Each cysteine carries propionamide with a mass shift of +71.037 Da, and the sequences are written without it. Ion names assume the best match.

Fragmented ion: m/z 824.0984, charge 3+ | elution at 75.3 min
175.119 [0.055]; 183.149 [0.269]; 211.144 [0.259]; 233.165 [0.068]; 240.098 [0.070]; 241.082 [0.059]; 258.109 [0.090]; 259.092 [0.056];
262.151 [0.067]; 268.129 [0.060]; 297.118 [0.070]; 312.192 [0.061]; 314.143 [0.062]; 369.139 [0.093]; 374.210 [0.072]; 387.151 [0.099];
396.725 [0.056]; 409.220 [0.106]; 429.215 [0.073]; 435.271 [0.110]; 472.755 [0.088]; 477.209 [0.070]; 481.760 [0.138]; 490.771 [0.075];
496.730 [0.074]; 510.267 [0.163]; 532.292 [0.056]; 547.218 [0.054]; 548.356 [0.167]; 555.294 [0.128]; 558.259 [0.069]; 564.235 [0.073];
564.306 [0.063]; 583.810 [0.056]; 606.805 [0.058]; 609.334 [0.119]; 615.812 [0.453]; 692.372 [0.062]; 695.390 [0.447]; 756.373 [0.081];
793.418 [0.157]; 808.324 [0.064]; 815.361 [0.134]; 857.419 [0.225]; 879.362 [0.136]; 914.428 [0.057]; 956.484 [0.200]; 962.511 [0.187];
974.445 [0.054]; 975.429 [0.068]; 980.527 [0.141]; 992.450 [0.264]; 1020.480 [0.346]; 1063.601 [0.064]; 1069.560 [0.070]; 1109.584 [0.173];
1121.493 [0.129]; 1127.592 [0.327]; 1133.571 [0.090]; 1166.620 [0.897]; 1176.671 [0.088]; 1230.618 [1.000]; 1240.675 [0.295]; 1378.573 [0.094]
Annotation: 175.119 is y1+ | 262.151 is y2+ | 409.220 is y3+ | 510.267 is y4+ | 609.334 is y5+ | 756.373 is y6+ | 857.419 is y7+ | 429.215 is y7++ | 1020.480 is y8+ | 1133.571 is y9+ | 1230.618 is y10+ | 615.812 is y10++ | 435.271 is b4+ | 548.356 is b5+ | 695.390 is b6+ | 396.725 is b7++ | 980.527 is b9+ | 490.771 is b9++ | 1127.592 is b10+ | 1240.675 is b11+ | 692.372 is y6-CH4SO+ | 793.418 is y7-CH4SO+ | 956.484 is y8-CH4SO+ | 1166.620 is y10-CH4SO+ | 583.810 is y10-CH4SO++ | 606.805 is y10-H2O++ | 962.511 is b9-H2O+ | 481.760 is b9-H2O++ | 1063.601 is b10-CH4SO+ | 1109.584 is b10-H2O+ | 555.294 is b10-H2O++ | 1176.671 is b11-CH4SO+ | 183.149 is int. IP-CO | 211.144 is int. IP | 374.210 is int. PLY
Assignment: LLHAIM(ox)PSTFIPLYTM(ox)VTFSR [very strong, 99%]
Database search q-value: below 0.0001 | Species: Bos taurus | Measured neutral mass: 2469.273 Da | Stretches of unproven order: L1-A4, S8-T9

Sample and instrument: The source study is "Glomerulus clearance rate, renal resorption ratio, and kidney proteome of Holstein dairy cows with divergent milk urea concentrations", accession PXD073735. Organism: Bos taurus. The sample: strain: German Holstein; material: kidney cortex and medulla; medium: total mixed ration, 15% crude protein. Protease used: trypsin. Mass spectrometer: Q Exactive HF.